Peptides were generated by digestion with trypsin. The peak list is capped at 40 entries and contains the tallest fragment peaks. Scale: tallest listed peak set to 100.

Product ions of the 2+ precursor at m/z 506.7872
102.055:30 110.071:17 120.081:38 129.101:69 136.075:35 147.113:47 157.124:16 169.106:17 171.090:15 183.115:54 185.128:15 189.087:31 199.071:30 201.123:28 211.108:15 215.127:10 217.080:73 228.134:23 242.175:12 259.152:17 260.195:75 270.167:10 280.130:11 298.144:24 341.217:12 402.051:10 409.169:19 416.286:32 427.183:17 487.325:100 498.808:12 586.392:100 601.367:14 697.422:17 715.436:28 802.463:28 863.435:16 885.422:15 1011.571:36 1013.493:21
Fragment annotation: y1 +K (147.113); y2 +L (260.195); y4 +GV (416.286); y5 +A (487.325); y6 +V (586.392); y7 +E (715.436); y8 +S (802.463); b2 +(pyro)-QV (211.108); b3 +S (298.144); b4 +E (427.183); y1-H2O (129.101); y7-H2O (697.422); b3-H2O (280.130); b4-H2O (409.169); a2 (183.115); SE-CO internal (189.087); SE-H2O internal (199.071); SE internal (217.080); VAG internal (228.134); AGVL internal (341.217); immonium E (102.055)
Interpretation: (pyro)-QVSEVAGVLK (prob. 99%)
Chemical formula: C45H77N11O15
Precursor error: -0.2 ppm
Backbone bonds with an ion: 7 of 9
Measured neutral mass: 1011.560 Da
Order not shown by the fragments: Q1-V2, G7-V8